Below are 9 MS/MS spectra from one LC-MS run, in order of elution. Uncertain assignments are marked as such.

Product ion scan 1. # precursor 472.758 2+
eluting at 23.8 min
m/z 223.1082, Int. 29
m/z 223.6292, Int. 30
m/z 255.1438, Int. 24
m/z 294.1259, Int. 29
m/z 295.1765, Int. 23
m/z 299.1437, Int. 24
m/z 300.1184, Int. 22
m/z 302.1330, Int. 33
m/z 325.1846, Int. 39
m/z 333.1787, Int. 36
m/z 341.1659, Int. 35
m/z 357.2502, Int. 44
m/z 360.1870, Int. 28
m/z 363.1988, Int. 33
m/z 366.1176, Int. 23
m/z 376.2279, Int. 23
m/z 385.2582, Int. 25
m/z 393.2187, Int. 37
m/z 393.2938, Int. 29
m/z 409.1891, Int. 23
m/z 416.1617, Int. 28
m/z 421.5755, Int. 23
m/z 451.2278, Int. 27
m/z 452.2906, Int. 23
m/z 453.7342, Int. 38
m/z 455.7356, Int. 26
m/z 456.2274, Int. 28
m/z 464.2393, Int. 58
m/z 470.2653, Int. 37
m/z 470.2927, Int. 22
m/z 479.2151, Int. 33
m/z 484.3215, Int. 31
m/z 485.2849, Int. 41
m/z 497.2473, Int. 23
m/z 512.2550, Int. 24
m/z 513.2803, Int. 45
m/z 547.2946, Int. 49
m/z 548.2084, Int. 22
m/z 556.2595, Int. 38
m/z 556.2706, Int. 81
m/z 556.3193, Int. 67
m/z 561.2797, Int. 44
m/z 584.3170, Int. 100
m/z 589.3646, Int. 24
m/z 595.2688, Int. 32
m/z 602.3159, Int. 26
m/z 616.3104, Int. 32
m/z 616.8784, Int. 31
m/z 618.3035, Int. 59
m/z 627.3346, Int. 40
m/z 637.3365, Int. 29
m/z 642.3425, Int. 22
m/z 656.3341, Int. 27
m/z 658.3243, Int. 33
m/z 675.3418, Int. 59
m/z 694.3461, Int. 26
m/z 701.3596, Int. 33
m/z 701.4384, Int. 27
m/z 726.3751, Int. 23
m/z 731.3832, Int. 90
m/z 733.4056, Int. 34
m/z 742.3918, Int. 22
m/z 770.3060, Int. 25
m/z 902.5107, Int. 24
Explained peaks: 584.3170 is b5, 731.3832 is y6, 556.3193 is a5, 618.3035 is y5, 513.2803 is b4, 561.2797 is y4, 485.2849 is a4
Ranking:
* (cam)-RLGEAWR [0.85]
* none of these [0.15]
Share of listed intensity explained: 20%

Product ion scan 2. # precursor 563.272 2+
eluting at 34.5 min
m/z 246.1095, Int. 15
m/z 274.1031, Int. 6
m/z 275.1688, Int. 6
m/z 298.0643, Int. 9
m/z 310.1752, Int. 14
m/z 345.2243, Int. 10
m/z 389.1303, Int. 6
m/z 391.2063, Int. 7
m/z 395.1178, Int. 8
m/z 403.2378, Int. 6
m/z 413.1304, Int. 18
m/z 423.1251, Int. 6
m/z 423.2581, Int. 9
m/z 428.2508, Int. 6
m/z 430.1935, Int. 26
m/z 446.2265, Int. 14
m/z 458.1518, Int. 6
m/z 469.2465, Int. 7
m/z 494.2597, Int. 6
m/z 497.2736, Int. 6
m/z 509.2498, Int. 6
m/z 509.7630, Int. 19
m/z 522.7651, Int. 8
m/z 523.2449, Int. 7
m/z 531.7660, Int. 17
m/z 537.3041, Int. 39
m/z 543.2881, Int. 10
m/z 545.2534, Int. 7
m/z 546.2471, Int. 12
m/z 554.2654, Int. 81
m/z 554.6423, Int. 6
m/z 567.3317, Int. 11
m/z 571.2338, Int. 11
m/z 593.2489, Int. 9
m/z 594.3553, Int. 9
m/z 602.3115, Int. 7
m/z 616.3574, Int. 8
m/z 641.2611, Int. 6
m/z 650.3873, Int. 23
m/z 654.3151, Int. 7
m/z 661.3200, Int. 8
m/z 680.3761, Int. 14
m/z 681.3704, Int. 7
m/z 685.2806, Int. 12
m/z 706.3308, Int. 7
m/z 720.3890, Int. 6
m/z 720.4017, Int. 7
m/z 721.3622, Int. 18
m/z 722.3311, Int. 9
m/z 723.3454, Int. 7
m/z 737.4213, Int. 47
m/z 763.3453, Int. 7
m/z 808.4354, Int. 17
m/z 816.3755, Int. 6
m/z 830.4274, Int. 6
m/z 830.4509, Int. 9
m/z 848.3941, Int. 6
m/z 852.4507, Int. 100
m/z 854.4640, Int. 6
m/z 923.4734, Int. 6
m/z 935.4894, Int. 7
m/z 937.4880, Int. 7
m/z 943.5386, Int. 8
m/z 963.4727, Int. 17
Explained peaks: 852.4507 is y7, 554.2654 is p-18(2+), 737.4213 is y6, 537.3041 is y4, 430.1935 is DSIN internal, 650.3873 is y5, 246.1095 is a2, 310.1752 is y2, 685.2806 is b6-18, 571.2338 is b5-18, 423.2581 is y3, 935.4894 is y8-18, 274.1031 is b2, 816.3755 is b7, 428.2508 is SINL internal, 389.1303 is b3, 720.3890 is y6-17, 458.1518 is b4-18
Ranking:
* (cam)-DTDSINLYK [0.70]
* none of these [0.30]

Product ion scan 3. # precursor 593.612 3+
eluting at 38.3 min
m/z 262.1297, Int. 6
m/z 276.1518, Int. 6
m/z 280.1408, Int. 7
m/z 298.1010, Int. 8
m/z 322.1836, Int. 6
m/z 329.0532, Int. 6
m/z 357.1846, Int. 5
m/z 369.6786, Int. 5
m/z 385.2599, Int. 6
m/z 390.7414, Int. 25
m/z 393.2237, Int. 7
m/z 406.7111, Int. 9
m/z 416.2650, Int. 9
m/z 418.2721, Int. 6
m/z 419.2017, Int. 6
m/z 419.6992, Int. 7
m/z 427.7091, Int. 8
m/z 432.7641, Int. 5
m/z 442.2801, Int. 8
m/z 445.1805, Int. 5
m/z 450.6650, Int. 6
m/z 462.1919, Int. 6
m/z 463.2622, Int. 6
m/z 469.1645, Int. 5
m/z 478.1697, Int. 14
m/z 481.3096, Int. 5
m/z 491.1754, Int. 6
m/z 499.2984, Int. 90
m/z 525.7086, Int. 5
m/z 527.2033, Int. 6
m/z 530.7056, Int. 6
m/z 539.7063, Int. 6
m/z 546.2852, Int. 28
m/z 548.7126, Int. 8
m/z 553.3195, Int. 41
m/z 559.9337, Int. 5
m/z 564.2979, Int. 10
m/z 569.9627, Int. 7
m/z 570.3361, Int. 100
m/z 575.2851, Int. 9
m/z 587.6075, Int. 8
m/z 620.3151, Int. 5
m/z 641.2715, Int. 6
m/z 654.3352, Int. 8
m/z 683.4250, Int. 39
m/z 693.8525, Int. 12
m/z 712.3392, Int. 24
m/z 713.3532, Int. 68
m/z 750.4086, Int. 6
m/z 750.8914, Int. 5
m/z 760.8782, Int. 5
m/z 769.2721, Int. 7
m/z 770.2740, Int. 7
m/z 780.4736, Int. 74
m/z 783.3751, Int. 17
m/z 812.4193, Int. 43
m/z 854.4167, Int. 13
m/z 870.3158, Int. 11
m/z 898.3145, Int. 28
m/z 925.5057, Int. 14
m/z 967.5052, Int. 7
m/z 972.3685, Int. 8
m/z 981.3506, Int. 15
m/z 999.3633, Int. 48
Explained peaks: 570.3361 is y6, 499.2984 is y5, 780.4736 is y8, 999.3633 is b11, 553.3195 is y6-17, 683.4250 is y7, 898.3145 is b10, 390.7414 is y8(2+), 981.3506 is b11-18, 587.6075 is p-18(3+), 442.2801 is y4, 385.2599 is y3, 760.8782 is y15(2+)
Ranking:
* GGGSQDSSAETPLAGGLPR and a sodium ion in place of a proton (+21.982 Da), position not fixed by the fragments [0.40]
* none of these [0.60]

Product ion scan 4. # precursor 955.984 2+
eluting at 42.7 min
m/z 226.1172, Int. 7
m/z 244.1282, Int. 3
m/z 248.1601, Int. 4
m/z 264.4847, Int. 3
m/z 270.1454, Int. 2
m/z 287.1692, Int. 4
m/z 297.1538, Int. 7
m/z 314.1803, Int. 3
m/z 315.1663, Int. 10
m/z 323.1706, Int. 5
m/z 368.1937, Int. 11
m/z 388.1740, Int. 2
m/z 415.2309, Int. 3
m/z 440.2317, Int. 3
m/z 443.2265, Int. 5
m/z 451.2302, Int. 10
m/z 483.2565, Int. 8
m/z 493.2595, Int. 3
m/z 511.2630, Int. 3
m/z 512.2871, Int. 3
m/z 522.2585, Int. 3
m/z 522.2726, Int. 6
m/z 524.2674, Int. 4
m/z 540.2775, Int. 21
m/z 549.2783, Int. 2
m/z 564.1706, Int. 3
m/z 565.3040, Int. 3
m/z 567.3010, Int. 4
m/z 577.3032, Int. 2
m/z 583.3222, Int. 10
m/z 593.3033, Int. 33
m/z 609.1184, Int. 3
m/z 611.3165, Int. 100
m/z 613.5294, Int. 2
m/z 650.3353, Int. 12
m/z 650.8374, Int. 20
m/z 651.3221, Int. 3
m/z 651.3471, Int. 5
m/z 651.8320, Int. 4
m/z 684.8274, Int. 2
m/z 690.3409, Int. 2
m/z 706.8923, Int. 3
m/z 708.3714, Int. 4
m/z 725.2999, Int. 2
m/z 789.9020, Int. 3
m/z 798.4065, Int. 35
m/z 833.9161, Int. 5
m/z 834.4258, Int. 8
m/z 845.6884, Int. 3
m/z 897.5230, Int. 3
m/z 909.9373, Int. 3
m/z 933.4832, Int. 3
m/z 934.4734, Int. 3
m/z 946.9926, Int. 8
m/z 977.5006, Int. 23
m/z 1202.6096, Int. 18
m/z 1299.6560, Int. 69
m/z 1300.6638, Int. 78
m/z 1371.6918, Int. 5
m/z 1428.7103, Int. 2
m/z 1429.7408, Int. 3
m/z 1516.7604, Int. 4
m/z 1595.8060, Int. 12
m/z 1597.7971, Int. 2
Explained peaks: 611.3165 is b8, 1300.6638 is y11 isotope, 1299.6560 is y11, 798.4065 is y15(2+), 593.3033 is b8-18, 977.5006 is y8, 540.2775 is b7, 650.8374 is y11(2+) isotope, 1202.6096 is y10, 650.3353 is y11(2+), 1595.8060 is y15, 583.3222 is a8, 315.1663 is b4, 451.2302 is PQPQ internal, 483.2565 is b6, 297.1538 is b4-18, 226.1172 is b3-18, 522.2726 is b7-18, 833.9161 is y16(2+), 323.1706 is PPQ internal, 248.1601 is y2, 287.1692 is a4, 524.2674 is y4, 708.3714 is b9, 933.4832 is b11, 789.9020 is y15-17(2+), 244.1282 is b3
Ranking:
* ATAAPAGAPPQPQDLEFTK via the M+1 peak [0.90]
Share of listed intensity explained: 80%

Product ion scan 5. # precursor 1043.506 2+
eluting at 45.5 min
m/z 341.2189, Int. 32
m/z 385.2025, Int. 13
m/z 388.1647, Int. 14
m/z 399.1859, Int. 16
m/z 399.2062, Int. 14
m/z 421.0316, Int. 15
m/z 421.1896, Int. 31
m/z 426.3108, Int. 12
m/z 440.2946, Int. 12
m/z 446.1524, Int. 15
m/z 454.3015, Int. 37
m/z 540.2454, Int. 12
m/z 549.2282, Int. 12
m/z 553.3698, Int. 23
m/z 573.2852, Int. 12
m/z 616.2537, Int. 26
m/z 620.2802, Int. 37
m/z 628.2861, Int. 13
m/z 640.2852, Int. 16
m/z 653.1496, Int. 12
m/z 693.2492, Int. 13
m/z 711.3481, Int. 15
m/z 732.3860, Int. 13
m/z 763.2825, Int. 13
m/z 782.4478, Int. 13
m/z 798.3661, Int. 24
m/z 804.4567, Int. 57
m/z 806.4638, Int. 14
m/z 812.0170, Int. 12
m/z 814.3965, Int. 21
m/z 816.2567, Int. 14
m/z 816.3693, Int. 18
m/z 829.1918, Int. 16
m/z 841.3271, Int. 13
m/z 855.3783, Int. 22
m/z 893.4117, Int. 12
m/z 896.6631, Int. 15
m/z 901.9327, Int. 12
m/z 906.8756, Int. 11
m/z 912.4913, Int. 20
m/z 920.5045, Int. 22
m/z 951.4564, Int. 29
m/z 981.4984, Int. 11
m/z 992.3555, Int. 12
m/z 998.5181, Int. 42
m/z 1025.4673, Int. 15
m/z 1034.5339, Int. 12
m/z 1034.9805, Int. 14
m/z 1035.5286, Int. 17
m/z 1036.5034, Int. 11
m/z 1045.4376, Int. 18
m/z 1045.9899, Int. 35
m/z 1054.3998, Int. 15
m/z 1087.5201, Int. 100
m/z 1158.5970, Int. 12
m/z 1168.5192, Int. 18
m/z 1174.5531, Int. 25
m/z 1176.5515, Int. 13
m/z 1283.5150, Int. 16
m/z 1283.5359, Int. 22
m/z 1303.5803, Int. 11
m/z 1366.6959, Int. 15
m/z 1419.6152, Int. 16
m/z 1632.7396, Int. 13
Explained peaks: 1087.5201 is y9, 454.3015 is b5, 620.2802 is y5, 341.2189 is b4, 421.1896 is y3, 951.4564 is y17(2+), 1174.5531 is y10, 553.3698 is b6, 1034.9805 is p-17(2+), 1632.7396 is y14, 893.4117 is y16-17(2+), 901.9327 is y16(2+), 426.3108 is a5, 981.4984 is b10-18, 1303.5803 is y11
Ranking:
* ALVGLVN(deam)DESPEIQAQC(cam)NK [0.45]
* ALVGLVNDESPEIQAQC(cam)NK via the M+1 peak [0.40]
* none of these [0.15]
Either deamidation, or the instrument picked a heavier isotope.

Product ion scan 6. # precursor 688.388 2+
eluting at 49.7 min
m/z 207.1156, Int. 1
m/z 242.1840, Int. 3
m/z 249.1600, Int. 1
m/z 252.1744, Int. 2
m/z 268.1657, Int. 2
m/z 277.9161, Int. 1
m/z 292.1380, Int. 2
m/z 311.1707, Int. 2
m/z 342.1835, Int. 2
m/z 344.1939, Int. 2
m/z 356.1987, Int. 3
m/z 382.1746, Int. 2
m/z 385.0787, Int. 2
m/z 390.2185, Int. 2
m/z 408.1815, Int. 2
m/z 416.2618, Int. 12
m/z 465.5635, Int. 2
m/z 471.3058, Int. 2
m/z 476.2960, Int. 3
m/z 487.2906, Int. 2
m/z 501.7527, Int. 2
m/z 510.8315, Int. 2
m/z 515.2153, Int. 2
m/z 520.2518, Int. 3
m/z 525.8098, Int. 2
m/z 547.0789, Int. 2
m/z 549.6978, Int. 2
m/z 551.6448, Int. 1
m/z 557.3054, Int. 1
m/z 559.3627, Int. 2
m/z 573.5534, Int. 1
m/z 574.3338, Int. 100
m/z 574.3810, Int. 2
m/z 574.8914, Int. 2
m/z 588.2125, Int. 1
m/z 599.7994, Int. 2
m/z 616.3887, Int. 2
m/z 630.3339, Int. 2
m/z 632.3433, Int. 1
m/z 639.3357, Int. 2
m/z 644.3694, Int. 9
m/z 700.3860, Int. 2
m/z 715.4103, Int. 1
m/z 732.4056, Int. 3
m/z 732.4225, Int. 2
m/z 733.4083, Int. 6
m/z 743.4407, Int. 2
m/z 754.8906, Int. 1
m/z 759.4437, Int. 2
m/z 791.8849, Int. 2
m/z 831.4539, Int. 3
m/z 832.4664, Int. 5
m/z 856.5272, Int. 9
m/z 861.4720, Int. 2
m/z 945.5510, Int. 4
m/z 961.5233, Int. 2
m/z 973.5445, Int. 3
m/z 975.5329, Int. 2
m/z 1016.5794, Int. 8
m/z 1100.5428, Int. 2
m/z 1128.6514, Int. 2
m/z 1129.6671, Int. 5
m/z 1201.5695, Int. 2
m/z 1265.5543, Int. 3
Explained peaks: nothing assigned
Ranking: no reliable match

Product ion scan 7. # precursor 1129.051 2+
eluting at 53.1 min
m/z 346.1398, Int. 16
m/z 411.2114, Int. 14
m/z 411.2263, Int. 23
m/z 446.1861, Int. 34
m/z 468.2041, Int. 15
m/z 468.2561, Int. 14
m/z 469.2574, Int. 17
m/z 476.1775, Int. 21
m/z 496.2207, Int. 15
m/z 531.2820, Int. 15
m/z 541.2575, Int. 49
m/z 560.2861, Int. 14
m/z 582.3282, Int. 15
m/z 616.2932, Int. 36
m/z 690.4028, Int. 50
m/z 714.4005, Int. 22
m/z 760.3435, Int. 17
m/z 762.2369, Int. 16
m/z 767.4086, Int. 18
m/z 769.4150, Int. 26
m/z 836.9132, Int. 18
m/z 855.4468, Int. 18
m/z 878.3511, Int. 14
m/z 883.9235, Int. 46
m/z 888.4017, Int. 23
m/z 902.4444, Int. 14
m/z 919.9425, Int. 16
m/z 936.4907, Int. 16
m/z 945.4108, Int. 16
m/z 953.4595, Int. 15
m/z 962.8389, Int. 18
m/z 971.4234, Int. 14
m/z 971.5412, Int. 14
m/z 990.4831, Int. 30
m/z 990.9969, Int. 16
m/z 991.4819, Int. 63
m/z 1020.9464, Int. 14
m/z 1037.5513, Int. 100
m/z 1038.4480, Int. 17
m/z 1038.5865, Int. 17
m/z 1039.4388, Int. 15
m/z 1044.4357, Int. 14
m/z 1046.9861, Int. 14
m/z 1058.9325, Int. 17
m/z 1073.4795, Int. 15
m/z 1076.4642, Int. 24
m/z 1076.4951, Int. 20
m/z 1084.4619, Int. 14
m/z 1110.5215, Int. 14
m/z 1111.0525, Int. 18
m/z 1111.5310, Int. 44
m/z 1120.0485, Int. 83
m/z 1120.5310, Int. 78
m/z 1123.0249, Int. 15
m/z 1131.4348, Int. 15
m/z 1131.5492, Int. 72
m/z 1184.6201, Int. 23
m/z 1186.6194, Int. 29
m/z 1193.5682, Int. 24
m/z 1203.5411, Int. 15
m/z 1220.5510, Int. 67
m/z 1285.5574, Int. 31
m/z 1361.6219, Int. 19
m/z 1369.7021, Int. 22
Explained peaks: 1037.5513 is y9, 1120.0485 is p-18(2+), 1120.5310 is p-17(2+), 1220.5510 is b11, 690.4028 is y6, 541.2575 is b5-18, 446.1861 is b4, 888.4017 is b8, 1184.6201 is y10, 1369.7021 is y12, 760.3435 is b7, 945.4108 is b9, 1203.5411 is b11-17, 1073.4795 is b10, 560.2861 is y5-17
Ranking:
* (cam)-ATDTINSQGQFPSYLETVTK [0.40]
* none of these [0.60]

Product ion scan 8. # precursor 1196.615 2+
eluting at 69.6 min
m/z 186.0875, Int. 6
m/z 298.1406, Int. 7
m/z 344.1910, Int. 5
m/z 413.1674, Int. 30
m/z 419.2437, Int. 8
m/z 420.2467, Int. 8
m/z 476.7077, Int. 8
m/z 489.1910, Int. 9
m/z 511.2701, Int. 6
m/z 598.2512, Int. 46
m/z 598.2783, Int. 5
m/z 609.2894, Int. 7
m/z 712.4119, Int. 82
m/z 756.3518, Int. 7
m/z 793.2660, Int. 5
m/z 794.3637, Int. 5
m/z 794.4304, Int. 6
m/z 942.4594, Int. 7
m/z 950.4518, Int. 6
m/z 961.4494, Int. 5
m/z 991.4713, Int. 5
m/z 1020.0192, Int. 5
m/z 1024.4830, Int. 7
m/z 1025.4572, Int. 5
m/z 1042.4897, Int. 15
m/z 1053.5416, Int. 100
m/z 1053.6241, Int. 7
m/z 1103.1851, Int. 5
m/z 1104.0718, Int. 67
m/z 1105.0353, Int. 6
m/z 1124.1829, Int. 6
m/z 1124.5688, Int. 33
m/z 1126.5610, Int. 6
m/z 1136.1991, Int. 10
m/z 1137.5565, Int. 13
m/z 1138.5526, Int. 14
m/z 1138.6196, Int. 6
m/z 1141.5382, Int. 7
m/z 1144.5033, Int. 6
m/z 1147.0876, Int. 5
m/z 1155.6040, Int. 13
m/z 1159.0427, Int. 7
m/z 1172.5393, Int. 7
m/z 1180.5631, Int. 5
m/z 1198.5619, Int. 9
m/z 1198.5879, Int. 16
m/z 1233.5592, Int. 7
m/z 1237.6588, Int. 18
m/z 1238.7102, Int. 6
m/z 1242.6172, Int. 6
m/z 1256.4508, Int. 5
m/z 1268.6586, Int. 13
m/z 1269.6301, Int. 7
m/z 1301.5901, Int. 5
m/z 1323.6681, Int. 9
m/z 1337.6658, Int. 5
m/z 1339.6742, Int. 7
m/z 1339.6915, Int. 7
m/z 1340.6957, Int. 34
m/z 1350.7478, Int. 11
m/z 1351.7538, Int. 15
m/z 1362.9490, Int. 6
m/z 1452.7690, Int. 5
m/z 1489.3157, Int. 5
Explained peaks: 1053.5416 is y9, 712.4119 is y6, 1104.0718 is y20(2+), 598.2512 is b6, 1124.5688 is y10, 413.1674 is PAED internal, 1237.6588 is y11, 1042.4897 is b10, 1351.7538 is y12 isotope, 1138.5526 is b11-18 isotope, 1137.5565 is b11-18, 1268.6586 is b12, 1350.7478 is y12, 419.2437 is y3, 298.1406 is PAE internal, 609.2894 is PAEDPV internal, 1339.6915 is b13, 1024.4830 is b10-18, 186.0875 is b2, 1020.0192 is y18(2+), 794.3637 is b8
Ranking:
* (cam)-GAPAEDPVFTILAPEDPPVPFR [0.40]
* none of these [0.60]

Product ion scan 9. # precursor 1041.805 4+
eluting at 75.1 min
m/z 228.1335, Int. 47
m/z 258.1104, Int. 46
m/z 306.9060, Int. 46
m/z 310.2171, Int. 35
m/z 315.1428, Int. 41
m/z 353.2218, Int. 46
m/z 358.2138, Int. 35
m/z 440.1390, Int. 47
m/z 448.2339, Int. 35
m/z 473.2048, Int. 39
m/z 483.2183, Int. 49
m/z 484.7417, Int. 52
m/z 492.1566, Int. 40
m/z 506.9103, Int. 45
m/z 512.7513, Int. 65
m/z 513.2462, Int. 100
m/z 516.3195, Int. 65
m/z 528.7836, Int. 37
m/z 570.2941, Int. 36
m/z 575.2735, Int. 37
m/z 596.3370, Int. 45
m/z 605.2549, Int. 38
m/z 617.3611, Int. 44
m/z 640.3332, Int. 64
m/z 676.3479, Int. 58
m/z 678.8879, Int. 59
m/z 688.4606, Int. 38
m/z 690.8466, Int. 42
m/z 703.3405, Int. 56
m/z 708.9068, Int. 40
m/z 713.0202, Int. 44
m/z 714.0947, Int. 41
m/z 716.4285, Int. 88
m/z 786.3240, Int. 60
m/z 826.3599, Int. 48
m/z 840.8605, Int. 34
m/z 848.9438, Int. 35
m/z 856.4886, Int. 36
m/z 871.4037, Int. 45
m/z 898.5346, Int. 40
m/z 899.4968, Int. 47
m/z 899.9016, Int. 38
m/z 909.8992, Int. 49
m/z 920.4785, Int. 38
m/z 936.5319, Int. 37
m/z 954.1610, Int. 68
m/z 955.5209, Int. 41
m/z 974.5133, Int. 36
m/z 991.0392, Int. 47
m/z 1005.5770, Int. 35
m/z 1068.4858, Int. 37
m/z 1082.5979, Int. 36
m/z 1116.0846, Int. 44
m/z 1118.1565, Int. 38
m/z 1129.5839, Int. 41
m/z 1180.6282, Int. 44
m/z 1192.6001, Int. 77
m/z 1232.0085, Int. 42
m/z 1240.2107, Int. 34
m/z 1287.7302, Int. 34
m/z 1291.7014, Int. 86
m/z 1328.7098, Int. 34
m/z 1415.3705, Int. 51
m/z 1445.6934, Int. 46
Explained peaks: nothing assigned
Ranking: unknown

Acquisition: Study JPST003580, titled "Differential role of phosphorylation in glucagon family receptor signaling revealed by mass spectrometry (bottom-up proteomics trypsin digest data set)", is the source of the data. Sample from Homo sapiens. FreeStyle 293-F lysates; anti-FLAG (or streptavidin) enrichment on AssayMap Bravo; reduction, alkylation, trypsin/Lys-C digest; nanoElute C18 80 min gradient on timsTOF Pro, DDA-PASEF and DIA-PASEF; Mascot search and Skyline quantification. Experimental condition: strain: FreeStyle 293-F; material: cells; treatment: vehicle (DMSO); time: 10 min. Digestion was done with trypsin.